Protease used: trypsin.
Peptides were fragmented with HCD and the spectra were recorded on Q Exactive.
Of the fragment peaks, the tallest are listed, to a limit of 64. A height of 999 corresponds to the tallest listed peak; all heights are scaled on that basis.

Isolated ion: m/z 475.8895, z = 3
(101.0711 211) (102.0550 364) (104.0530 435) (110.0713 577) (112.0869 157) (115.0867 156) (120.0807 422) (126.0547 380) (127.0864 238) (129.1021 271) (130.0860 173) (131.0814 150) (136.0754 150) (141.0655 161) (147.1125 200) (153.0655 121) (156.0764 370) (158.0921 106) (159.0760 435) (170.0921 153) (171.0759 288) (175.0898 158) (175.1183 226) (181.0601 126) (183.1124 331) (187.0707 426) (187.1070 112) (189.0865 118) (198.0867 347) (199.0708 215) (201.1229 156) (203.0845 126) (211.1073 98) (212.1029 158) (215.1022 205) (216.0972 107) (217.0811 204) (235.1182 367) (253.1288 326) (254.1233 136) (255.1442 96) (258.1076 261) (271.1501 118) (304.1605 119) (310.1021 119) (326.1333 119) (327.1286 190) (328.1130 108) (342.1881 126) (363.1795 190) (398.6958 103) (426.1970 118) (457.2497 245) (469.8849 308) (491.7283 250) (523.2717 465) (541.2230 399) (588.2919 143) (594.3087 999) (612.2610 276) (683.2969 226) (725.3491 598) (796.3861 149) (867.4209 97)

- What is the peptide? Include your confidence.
  QSEVDAAMANRPH
Confidence in the match: 0.99

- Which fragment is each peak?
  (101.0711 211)[a1] (102.0550 364)[immonium E] (104.0530 435)[immonium M] (110.0713 577)[immonium H] (112.0869 157)[immonium R-NH3] (115.0867 156)[?] (120.0807 422)[?] (126.0547 380)[?] (127.0864 238)[?] (129.1021 271)[?] (130.0860 173)[?] (131.0814 150)[?] (136.0754 150)[?] (141.0655 161)[?] (147.1125 200)[?] (153.0655 121)[?] (156.0764 370)[y1] (158.0921 106)[?] (159.0760 435)[int DA-CO] (170.0921 153)[?] (171.0759 288)[?] (175.0898 158)[int AM-CO] (175.1183 226)[?] (181.0601 126)[?] (183.1124 331)[?] (187.0707 426)[int DA] (187.1070 112)[int VD-CO] (189.0865 118)[int SE-CO] (198.0867 347)[b2-H2O] (199.0708 215)[b2-NH3] (201.1229 156)[?] (203.0845 126)[int AM] (211.1073 98)[?] (212.1029 158)[?] (215.1022 205)[int VD] (216.0972 107)[b2] (217.0811 204)[int SE] (235.1182 367)[y2-H2O] (253.1288 326)[y2] (254.1233 136)[?] (255.1442 96)[?] (258.1076 261)[int DAA] (271.1501 118)[int NR] (304.1605 119)[?] (310.1021 119)[?] (326.1333 119)[?] (327.1286 190)[b3-H2O] (328.1130 108)[b3-NH3] (342.1881 126)[int ANR] (363.1795 190)[y6++] (398.6958 103)[y7++] (426.1970 118)[b4-H2O] (457.2497 245)[?] (469.8849 308)[precursor-H2O+++] (491.7283 250)[y9++] (523.2717 465)[y4] (541.2230 399)[b5-H2O] (588.2919 143)[?] (594.3087 999)[y5] (612.2610 276)[b6-H2O] (683.2969 226)[b7-H2O] (725.3491 598)[y6] (796.3861 149)[y7] (867.4209 97)[y8]

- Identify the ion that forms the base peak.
  Ion: y5. m/z: 594.3087. Corresponds to the last 5 residues (ANRPH), charge 1+.